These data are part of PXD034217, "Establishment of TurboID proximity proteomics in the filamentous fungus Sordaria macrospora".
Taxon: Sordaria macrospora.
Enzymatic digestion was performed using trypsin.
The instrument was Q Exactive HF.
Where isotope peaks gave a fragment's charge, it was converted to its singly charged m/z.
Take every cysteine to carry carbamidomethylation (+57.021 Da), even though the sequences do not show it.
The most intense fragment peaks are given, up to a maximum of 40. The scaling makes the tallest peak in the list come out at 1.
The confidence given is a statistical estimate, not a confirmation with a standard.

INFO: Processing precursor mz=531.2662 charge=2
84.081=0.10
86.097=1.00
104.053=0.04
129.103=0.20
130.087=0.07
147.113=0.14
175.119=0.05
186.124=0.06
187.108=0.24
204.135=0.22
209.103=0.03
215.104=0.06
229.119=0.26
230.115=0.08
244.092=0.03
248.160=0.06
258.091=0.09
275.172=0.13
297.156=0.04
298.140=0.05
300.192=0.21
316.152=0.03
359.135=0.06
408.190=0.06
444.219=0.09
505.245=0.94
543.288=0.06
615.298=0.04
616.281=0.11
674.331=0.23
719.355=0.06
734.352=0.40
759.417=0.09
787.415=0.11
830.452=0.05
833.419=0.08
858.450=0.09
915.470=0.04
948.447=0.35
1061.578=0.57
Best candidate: IN[Deamidated]VTQPCTK, almost certain
Calculated mass: 1060.5223 Da | Share of listed intensity explained: 69% | Bond coverage: 7 of 8 | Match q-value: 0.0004 | Taxon: Sordaria macrospora | Observed mass: 1060.518 Da | Residues whose order the peaks leave open: T4-Q5
Interpreted peaks: 86.097 [immonium L/I], 505.245 [y4], 734.352 [y6], 948.447 [y8], 229.119 [b2], 187.108 [internal-N[Deamidated]V-CO], 300.192 [a3], 129.103 [y1-H2O], 147.113 [y1], 616.281 [y5-NH3], 84.081 [immonium K-NH3], 258.091 [internal-PC], 230.115 [internal-TQ], 833.419 [y7], 130.087 [y1-NH3], 248.160 [y2], 215.104 [internal-N[Deamidated]V], 408.190 [y3], 298.140 [internal-N[Deamidated]VT-H2O], 615.298 [y5-H2O], 316.152 [internal-N[Deamidated]VT]